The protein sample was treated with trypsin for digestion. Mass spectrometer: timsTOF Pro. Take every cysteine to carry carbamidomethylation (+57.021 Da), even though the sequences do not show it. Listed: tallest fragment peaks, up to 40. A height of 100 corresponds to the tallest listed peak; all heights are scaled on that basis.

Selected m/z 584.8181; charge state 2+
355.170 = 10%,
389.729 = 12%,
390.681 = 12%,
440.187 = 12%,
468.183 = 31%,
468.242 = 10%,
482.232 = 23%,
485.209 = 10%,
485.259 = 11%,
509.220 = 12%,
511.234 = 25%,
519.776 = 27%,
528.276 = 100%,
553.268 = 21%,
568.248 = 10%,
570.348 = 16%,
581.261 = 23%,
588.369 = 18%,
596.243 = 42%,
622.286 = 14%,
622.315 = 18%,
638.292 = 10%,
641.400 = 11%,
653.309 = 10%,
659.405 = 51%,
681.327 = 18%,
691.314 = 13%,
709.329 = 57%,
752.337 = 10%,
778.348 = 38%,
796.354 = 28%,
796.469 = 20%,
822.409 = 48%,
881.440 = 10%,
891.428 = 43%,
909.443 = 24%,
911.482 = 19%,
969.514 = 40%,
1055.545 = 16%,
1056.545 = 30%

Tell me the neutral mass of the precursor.
From (m/z − 1.00728) × 2 we get 1167.622 Da.

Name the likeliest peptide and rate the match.
ISGDHAQLSLK [firm, 99%]

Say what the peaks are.
b7^2+ (355.170), y7-18^2+ (389.729), y10^2+ (528.276), a6 (553.268), b6 (581.261), y5 (588.369), y6-18 (641.400), y6 (659.405), a7 (681.327), b7-18 (691.314), b7 (709.329), y7 (796.469), b8 (822.409), a9 (881.440), b9-18 (891.428), b9 (909.443), y8 (911.482), y10 (1055.545)

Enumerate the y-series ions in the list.
y5, y6, y7, y8 and y10.

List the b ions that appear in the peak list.
b6, b7, b8 and b9.

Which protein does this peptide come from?
Cadherin-2 (LOC113121059, A0A6P6RPX6, Carassius auratus), residues 644 to 654 (shared; other genes: 22).